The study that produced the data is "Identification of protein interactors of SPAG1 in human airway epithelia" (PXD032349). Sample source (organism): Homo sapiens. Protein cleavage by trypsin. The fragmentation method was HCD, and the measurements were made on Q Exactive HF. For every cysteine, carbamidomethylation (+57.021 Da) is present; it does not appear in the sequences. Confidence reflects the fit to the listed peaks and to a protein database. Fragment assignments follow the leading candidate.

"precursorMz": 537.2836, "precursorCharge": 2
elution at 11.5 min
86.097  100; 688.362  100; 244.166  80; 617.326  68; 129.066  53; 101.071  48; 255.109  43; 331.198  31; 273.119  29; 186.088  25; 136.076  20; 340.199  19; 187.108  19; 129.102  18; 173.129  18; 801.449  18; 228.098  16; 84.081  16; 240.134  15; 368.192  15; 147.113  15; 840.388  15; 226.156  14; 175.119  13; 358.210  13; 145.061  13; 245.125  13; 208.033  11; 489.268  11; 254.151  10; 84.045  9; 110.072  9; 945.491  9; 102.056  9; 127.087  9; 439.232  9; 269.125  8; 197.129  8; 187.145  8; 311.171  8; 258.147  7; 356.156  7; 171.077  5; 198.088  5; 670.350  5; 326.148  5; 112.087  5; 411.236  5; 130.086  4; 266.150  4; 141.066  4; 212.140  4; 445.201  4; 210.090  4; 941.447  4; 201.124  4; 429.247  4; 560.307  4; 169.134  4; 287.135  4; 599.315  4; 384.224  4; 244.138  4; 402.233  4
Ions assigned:
| m/z | ion |
|---|---|
| 84.081 | imm(K-NH3) |
| 86.097 | imm(L/I) |
| 101.071 | a_2 |
| 129.066 | b_2 |
| 129.102 | y_1-H2O |
| 130.086 | y_1-NH3 |
| 145.061 | internal-GS |
| 147.113 | y_1 |
| 173.129 | internal-SI-CO |
| 186.088 | b_3 |
| 201.124 | internal-SI |
| 226.156 | y_2-H2O |
| 240.134 | internal-GSI-H2O |
| 244.166 | y_2 |
| 245.125 | a_4 |
| 255.109 | b_4-H2O |
| 258.147 | internal-GSI |
| 273.119 | b_4 |
| 287.135 | internal-AGAS |
| 331.198 | y_3 |
| 368.192 | b_5-H2O |
| 384.224 | y_4-H2O |
| 402.233 | y_4 |
| 439.232 | b_6-H2O |
| 489.268 | y_5 |
| 560.307 | y_6 |
| 599.315 | y_7-H2O |
| 617.326 | y_7 |
| 670.350 | y_8-H2O |
| 688.362 | y_8 |
| 801.449 | y_9 |
| 945.491 | y_11 |
Candidate: GAGSIAGASASPK (prob. 99%)
Modifications: none
Molecular formula: C44H76N14O17
Monoisotopic mass: 1072.5513 Da
Cleavages seen: 11 of 12
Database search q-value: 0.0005
Source protein: Desmoplakin (DSP, P15924)
Residues: 2014-2026
Species: Homo sapiens
Measured neutral mass: 1072.553 Da
Order not fixed by the main ion series: G1-A2